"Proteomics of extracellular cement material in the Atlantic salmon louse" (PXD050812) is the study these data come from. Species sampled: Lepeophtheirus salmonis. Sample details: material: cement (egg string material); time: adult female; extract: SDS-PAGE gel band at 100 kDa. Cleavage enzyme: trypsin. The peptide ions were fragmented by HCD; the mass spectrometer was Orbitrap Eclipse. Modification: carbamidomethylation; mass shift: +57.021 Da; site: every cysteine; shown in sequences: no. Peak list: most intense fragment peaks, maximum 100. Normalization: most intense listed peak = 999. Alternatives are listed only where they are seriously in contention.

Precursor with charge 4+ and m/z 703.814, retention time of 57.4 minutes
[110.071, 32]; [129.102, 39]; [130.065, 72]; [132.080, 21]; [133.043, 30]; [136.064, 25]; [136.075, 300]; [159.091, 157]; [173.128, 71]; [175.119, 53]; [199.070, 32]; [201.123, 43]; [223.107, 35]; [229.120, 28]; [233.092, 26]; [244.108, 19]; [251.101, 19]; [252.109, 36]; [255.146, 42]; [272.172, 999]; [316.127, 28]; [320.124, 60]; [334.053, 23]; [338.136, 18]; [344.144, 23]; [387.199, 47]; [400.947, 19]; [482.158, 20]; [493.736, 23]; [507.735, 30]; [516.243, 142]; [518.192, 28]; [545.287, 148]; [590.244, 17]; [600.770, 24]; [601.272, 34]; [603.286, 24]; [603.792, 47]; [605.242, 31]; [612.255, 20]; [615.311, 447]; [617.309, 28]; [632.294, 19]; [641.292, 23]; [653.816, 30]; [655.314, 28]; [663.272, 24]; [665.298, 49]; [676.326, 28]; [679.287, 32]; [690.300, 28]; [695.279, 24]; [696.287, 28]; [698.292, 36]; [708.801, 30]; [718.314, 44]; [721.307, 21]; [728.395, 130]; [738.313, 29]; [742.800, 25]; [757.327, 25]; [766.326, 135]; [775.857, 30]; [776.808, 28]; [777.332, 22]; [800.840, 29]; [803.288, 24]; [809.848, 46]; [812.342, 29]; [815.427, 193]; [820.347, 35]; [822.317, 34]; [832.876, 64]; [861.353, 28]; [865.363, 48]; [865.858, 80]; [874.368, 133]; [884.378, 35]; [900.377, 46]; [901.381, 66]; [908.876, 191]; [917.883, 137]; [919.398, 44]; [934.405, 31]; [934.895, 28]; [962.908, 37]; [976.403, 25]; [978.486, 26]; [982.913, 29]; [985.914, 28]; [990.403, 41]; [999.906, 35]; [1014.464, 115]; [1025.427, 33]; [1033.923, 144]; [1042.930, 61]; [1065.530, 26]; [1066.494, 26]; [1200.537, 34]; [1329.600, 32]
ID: HNDDKQYIWESDSESYSIVEDPR
Confidence: 99%
Mods: none | Calculated monoisotopic mass: 2811.2260 Da | Share of listed intensity explained: 74% | Precursor neutral mass: 2811.227 Da | Order not shown by the fragments: H1-N2, K5-Q6, S11-D12
Explained peaks: 110.071: immonium H | 136.075: immonium Y | 159.091: immonium W | 173.128: int(SI-CO) | 175.119: y(1) | 201.123: int(SI) | 223.107: int(SY-CO) | 229.120: int(VE) | 233.092: int(SY-H2O) | 251.101: int(SY) | 252.109: b(2) | 255.146: y(2)-NH3 | 272.172: y(2) | 316.127: int(WE) | 320.124: int(SYS-H2O) | 338.136: int(SYS) | 344.144: int(VED) | 387.199: y(3) | 482.158: b(4) | 507.735: b(8)²⁺ | 516.243: y(4) | 518.192: int(WESD) | 600.770: b(9)²⁺ | 601.272: b(9)²⁺ 13C | 612.255: b(15)³⁺ | 615.311: y(5) | 632.294: y(11)-H2O²⁺ | 641.292: y(11)²⁺ | 665.298: b(10)²⁺ | 690.300: y(12)-NH3²⁺ | 728.395: y(6) | 738.313: b(6) | 757.327: b(12)-H2O²⁺ | 766.326: b(12)²⁺ | 800.840: b(13)-H2O²⁺ | 809.848: b(13)²⁺ | 815.427: y(7) | 865.363: b(14)-H2O²⁺ | 865.858: b(14)-NH3²⁺ | 874.368: b(14)²⁺ | 901.381: b(7) | 908.876: b(15)-H2O²⁺ | 917.883: b(15)²⁺ | 978.486: y(8) | 990.403: b(16)-H2O²⁺ | 1014.464: b(8) | 1033.923: b(17)-H2O²⁺ | 1042.930: b(17)²⁺ | 1065.530: y(9) | 1200.537: b(9) | 1329.600: b(10)